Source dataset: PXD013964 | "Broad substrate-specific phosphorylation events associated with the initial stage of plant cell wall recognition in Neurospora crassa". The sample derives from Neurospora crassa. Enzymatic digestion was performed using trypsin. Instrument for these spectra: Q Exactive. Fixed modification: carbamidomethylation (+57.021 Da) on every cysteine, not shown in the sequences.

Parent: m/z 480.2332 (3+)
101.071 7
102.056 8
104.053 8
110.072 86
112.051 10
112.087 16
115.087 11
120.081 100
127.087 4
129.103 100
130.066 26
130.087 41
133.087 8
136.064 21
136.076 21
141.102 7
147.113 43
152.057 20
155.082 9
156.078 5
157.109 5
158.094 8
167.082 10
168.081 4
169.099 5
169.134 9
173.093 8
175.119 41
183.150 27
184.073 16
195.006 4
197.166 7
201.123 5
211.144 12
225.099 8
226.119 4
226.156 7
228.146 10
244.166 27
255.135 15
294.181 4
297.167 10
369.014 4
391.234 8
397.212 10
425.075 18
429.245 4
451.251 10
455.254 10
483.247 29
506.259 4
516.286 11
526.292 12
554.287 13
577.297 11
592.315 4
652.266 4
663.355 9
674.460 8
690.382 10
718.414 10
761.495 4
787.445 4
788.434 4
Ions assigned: y1 +K (147.113); y2 +P (244.166); y3 +F (391.234); y4 +D (506.259); y5 +A (577.297); y6 +L (690.382); b2 +RA (228.146); b5 +S(ph)WA (652.266); y1-H2O (129.103); y1-NH3 (130.087); y2-H2O (226.156); b3-H3PO4 (297.167); b4-H3PO4 (483.247); b5-H3PO4 (554.287); PLAD internal (397.212); imm(R-NH3) (112.087); imm(F) (120.081)
Top hit: RAS(ph)WAPLADFPK [99%]
Mods: phosphorylation on S3; Formula: C64H96N17O19P; Calculated mass: 1437.6806 Da; Error: -2.0 ppm; Matched intensity: 44%; Source protein: Cation chloride cotransporter (NCU03784, Q1K799); Position in protein: 857-868; Protein's organism: Neurospora crassa; Neutral mass: 1437.678 Da; Order not shown by the fragments: R1-A2, S3-A5